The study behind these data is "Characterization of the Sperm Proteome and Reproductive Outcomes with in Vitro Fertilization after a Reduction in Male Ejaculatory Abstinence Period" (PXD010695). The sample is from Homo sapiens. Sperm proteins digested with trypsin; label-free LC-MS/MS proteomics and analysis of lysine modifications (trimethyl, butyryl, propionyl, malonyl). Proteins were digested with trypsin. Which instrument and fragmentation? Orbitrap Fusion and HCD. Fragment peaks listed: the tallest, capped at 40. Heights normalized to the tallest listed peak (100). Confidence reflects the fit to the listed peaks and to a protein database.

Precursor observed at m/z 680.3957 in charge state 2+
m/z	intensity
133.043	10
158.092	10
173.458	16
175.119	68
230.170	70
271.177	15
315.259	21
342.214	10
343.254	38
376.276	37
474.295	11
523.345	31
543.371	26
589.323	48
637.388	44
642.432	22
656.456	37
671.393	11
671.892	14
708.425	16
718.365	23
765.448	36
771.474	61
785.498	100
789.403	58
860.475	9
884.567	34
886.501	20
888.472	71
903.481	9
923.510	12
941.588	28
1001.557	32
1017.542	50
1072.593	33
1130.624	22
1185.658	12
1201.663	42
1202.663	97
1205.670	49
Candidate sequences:
- (tmt)-LMDEAVLALR, probability 99%
Theoretical neutral mass: 1358.7795 Da
Explained intensity: 51%
Backbone bonds with an ion: 9 of 9
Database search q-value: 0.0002
Source protein: Stalled ribosome sensor GCN1 (GCN1, Q92616)
Location: 314-323
Organism: Homo sapiens
Order taken from the database: none
Fragment assignments:
  888.472 b6
  230.170 intact tag
  175.119 y1
  771.474 y7
  789.403 b5
  1017.542 y9
  589.323 b3
  343.254 b1
  1072.593 b8
  1001.557 b7
  718.365 b4
  642.432 y6
  315.259 a1
  886.501 y8
  271.177 y2-NH3
  671.892 p-H2O++ iso1
  474.295 b2
  671.393 p-H2O++
  158.092 y1-NH3
  342.214 y3-NH3
  860.475 a6